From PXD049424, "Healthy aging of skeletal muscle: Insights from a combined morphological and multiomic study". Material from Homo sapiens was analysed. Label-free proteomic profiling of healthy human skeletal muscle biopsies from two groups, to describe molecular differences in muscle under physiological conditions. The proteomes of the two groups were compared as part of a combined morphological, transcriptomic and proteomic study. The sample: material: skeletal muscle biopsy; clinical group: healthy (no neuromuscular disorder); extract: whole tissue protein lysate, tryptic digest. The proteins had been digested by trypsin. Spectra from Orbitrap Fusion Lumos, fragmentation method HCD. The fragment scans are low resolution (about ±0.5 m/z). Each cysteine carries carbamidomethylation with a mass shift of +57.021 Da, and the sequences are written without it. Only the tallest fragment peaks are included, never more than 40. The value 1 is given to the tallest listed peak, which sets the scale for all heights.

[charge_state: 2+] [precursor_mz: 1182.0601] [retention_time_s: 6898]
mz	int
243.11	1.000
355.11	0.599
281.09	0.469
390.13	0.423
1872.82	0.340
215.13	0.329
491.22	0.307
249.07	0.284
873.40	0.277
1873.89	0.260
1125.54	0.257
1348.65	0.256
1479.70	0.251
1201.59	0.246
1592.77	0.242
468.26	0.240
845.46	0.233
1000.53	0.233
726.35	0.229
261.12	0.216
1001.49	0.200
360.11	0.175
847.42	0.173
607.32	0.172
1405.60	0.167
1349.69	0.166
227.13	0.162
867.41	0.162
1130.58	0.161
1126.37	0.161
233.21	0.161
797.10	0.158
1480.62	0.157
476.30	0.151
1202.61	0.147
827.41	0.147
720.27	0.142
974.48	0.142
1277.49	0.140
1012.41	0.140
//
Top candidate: IEFTPEQIEEFKEAFMLFD
Est. probability: 90%
Not ruled out: none
Mods: none
Molecular formula: C111H159N21O34S
Mass error: -1.0 ppm
Organism: Homo sapiens
Measured neutral mass: 2362.106 Da
Stretches of unproven order: P5-Q7, E9-F11, K12-L17, F18-D19
Matched peaks: 215.13 a2 | 243.11 b2 | 281.09 y2 | 390.13 b3 | 491.22 b4 | 827.41 b7-H2O | 845.46 b7 | 1000.53 y8 | 1125.54 y18(2+) | 1130.58 y9-NH3 | 1405.60 y11 | 1592.77 a13 | 1872.82 y15 | 1873.89 y15 isotope